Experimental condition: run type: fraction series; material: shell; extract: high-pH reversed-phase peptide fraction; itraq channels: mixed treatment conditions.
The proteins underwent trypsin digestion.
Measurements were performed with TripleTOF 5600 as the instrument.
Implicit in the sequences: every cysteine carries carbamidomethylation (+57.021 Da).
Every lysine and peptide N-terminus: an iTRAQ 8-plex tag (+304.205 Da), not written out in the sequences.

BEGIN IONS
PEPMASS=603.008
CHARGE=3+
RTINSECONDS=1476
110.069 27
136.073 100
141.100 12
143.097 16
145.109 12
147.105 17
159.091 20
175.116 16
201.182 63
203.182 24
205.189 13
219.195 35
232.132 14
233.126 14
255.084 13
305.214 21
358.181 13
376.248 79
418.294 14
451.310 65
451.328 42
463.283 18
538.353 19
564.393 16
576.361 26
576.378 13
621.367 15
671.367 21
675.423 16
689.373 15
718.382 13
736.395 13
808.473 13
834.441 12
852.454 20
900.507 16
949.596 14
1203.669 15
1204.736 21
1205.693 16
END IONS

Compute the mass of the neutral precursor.
Applying (m/z − 1.00728) × 3 yields 1806.002 Da.

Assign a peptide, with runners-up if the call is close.
APESYYVELK (secure, 99%)

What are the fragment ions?
136.073 = immonium Y; 376.248 = b1; 451.310 = y1; 564.393 = y2; 671.367 = b4-H2O; 675.423 = y3-H2O; 689.373 = b4; 834.441 = b5-H2O; 852.454 = b5; 1205.693 = y7

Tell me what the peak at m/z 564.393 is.
m/z 564.393: y2, the last 2 residues (LK), charge 1+.

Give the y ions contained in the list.
y1, y2 and y7.

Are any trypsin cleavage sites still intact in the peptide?
The peptide contains none.